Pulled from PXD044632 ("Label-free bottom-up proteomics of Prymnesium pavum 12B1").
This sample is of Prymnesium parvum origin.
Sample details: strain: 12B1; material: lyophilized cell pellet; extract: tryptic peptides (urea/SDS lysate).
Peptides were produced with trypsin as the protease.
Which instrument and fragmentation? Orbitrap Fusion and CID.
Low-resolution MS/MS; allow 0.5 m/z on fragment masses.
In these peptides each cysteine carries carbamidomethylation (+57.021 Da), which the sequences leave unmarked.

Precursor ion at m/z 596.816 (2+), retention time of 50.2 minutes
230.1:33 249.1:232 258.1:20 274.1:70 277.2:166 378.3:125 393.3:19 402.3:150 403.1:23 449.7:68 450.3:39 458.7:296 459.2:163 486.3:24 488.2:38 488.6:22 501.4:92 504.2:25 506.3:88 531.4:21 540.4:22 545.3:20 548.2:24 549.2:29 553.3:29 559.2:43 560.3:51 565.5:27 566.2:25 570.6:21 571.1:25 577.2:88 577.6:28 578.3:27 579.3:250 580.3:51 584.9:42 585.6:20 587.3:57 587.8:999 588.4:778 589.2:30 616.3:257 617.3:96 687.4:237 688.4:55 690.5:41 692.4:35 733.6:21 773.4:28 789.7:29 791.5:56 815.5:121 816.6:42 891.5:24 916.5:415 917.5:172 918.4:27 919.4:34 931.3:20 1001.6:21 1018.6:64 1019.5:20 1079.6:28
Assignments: 274.1 y2 +VR, 402.3 y3 +Q, 501.4 y4 +V, 616.3 y5 +D, 687.4 y6 +A, 815.5 y7 +Q, 916.5 y8 +T, 458.7 y8^2, 1079.6 y9 +Y, 540.4 y9^2, 277.2 b2 +LY, 378.3 b3 +T, 506.3 b4 +Q, 577.2 b5 +A, 692.4 b6 +D, 791.5 b7 +V, 919.4 b8 +Q, 1018.6 b9 +V, 488.2 b4-H2O, 560.3 b5-NH3, 773.4 b7-H2O, 1001.6 b9-NH3, 249.1 a2, 891.5 a8, 587.8 p-H2O^2, 403.1 y3 iso1, 617.3 y5 iso1, 688.4 y6 iso1, 816.6 y7 iso1, 917.5 y8 iso1, 1019.5 b9 iso1
Top hit: LYTQADVQVR, probability 0.99
Elemental formula: C52H85N15O17 | Explained intensity: 66% | Cleavages seen: 9 of 9 | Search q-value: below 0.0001 | Species: Prymnesium parvum | Precursor neutral mass: 1191.617 Da